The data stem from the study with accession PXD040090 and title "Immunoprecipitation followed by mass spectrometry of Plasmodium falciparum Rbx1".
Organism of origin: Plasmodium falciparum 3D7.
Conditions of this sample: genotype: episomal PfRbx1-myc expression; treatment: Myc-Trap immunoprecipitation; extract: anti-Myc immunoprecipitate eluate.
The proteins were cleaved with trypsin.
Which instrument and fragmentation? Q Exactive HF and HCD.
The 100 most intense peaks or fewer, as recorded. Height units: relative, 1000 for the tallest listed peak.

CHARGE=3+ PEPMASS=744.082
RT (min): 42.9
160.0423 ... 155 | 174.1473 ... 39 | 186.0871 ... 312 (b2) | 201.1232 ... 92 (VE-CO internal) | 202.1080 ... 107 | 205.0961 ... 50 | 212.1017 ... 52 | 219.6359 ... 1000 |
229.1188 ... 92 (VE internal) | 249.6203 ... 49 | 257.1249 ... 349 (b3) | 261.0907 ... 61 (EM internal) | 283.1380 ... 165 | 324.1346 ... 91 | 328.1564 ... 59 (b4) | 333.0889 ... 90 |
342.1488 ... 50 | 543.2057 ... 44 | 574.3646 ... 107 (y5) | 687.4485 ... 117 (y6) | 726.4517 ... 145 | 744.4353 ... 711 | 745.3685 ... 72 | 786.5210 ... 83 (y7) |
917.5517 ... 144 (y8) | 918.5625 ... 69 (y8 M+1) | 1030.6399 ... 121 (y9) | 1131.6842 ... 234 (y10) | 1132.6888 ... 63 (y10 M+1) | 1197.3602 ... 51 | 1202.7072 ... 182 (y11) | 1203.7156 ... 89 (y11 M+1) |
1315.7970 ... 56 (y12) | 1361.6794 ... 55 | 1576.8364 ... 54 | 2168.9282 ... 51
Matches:
#1 ANAAVVEMELATLMVIGTLRK - 99%
Matched intensity: 42% | Bond coverage: 11 of 20 | From protein: Purine nucleoside phosphorylase (PNP, Q8I3X4) | Protein's organism: Plasmodium falciparum | Observed mass: 2229.224 Da | Order not shown by the fragments: A1-N2, V5-E9, G17-K21